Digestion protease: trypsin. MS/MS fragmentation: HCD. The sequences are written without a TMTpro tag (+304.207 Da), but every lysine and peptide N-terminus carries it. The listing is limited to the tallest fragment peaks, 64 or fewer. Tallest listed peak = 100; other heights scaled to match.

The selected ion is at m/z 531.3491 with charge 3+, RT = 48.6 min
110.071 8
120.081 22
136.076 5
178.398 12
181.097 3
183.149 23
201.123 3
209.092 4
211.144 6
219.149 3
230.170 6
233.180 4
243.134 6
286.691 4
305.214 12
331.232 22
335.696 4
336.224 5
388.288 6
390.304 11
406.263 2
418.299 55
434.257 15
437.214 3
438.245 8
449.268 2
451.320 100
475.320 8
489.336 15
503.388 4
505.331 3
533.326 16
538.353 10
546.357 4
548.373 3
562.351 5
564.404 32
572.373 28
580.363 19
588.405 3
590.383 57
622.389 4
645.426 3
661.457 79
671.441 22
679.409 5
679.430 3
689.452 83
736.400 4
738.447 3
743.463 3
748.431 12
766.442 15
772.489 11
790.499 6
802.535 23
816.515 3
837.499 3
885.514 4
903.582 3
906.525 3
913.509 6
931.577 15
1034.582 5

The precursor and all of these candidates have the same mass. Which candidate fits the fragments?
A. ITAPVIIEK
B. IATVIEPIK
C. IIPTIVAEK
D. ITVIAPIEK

Result: B, IATVIEPIK.

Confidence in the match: 0.99
What each peak is: 451.32 = y1 | 689.45 = b4 | 661.46 = y3 | 590.38 = b3 | 418.30 = b1 | 564.40 = y2 | 572.37 = b3-H2O | 183.15 = int. PI-CO | 802.54 = b5 | 671.44 = b4-H2O | 331.23 = y3^2 | 931.58 = b6 | 489.34 = b2 | 305.21 = intact tag | 390.30 = a1 | 772.49 = y4-H2O | 211.14 = int. PI | 790.50 = y4 | 243.13 = int. IE | 201.12 = int. TV | 903.58 = y5